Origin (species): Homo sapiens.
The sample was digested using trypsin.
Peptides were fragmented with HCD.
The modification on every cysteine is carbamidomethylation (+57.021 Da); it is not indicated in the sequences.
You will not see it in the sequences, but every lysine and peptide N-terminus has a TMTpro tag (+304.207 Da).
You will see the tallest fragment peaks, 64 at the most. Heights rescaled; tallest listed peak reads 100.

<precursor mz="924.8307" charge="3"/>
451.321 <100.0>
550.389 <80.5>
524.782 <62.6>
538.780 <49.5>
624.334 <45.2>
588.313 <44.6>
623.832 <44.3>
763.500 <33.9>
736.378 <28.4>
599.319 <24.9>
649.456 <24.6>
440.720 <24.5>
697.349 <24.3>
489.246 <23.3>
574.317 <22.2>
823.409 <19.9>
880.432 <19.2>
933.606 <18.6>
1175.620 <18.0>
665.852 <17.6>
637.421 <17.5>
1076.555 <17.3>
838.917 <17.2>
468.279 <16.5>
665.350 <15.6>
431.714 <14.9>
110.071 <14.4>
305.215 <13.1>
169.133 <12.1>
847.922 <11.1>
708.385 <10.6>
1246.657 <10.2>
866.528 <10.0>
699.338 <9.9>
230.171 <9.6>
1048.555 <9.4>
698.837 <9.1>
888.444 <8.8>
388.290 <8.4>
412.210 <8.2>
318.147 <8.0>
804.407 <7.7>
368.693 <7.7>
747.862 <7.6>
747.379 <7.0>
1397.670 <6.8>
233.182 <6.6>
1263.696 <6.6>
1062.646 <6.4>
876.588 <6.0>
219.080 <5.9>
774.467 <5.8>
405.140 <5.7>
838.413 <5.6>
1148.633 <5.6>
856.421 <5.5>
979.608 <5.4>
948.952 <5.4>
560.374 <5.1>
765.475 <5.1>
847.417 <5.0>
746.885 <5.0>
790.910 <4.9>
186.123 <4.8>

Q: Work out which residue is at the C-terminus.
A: Lysine, K.

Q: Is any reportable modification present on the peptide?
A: Yes. Present: oxidation on M10 and dioxidation on W12.

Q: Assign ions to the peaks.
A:
mz,ion
110.071,imm H
219.080,AM[+15.9949] internal
305.215,tag ion
318.147,VW[+31.9898] internal
368.693,b3 2+
405.140,W[+31.9898]EG internal
412.210,b4 2+
431.714,b5-H2O 2+
440.720,b5 2+
451.321,y1
468.279,b1
489.246,b6 2+
538.780,b7 2+
550.389,y2
588.313,b8 2+
599.319,b2
623.832,b9 2+
624.334,b9 2+ isotope
649.456,y3
697.349,b10 2+
708.385,a3
736.378,b3
746.885,b11 2+
763.500,y4
823.409,b4
876.588,y5
880.432,b5
933.606,y6
948.952,b14 2+
1048.555,a7
1062.646,y7
1076.555,b7
1175.620,b8
1246.657,b9
1263.696,y8-NH3

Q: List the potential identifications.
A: YMHSGPVVAM[+15.9949]VW[+31.9898]EGLNVVK
Est. probability: 90%

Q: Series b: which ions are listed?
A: b1, b2, b3, b4, b5, b6, b7, b8, b9, b10, b11 and b14.

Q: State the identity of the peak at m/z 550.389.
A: That's y2 at m/z 550.389, in other words the last 2 residues (VK), charge 1+.

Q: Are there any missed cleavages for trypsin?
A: None were missed.

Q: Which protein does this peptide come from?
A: Nucleoside diphosphate kinase A (NME1, P15531), residues 67 to 85; number of other genes with the same peptide: 1.